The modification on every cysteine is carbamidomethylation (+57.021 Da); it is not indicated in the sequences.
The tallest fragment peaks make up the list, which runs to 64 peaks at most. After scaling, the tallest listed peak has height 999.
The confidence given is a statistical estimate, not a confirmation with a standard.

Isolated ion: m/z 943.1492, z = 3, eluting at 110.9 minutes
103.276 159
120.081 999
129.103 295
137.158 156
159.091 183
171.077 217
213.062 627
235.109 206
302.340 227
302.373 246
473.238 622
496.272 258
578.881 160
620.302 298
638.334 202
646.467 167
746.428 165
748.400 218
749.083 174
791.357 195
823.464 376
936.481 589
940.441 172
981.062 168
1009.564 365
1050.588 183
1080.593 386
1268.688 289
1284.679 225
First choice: (-17.03)-QILDRLTWATSFESFLSTKFPNDK
Est. probability: 0.90
Calculated monoisotopic mass: 2826.4228 Da
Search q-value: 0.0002
Source protein: 2-oxoglutarate dehydrogenase, mitochondrial (KGD1, P20967)
Location: 247-270
Observed mass: 2826.426 Da
Residues the ladder does not order: Q1-T7, T10-S11, F12-L16, S17-T18, P21-K24
Fragment matches:
103.276 159 ?
120.081 999 Imm-F
129.103 295 y1-H2O
137.158 156 ?
159.091 183 Imm-W
171.077 217 ?
213.062 627 ?
235.109 206 int(SF)
302.340 227 ?
302.373 246 ?
473.238 622 y4
496.272 258 b8-H2O(2+)
578.881 160 ?
620.302 298 y5
638.334 202 ?
646.467 167 ?
746.428 165 ?
748.400 218 y6
749.083 174 ?
791.357 195 ?
823.464 376 b7
936.481 589 y8
940.441 172 ?
981.062 168 ?
1009.564 365 b8
1050.588 183 ?
1080.593 386 b9
1268.688 289 b11
1284.679 225 ?

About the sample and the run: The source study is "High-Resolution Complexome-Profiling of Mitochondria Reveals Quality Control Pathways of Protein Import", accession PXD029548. The sample is from Saccharomyces cerevisiae. Proteolytic enzyme: trypsin. Spectrometer: Orbitrap Exploris 480.